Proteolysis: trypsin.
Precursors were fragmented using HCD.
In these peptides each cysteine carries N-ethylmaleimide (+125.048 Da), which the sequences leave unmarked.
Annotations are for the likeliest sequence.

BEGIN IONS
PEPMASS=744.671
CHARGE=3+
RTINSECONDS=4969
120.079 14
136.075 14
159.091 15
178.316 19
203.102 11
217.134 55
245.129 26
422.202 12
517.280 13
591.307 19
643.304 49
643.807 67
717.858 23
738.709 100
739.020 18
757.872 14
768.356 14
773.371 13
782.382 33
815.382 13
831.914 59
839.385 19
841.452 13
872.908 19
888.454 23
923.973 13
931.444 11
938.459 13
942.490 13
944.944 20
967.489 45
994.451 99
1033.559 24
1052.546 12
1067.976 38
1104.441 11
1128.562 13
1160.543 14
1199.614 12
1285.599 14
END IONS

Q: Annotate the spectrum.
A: y_5 591.307, y_7 +HL 841.452, y_8 +T 942.490, y_9 +W 1128.562, y_10 +A 1199.614, y_12(2+) +WE 757.872, y_13(2+) +D 815.382, y_14(2+) +D 872.908, y_16(2+) +DQ 994.451, y_17(2+) +F 1067.976, b_2 +PF 245.129, b_9 1104.441, a_2 217.134, imm. F 120.079, imm. W 159.091

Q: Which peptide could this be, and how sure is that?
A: PFDQDDWEAWTHLTQNTK
Assignment confidence: confident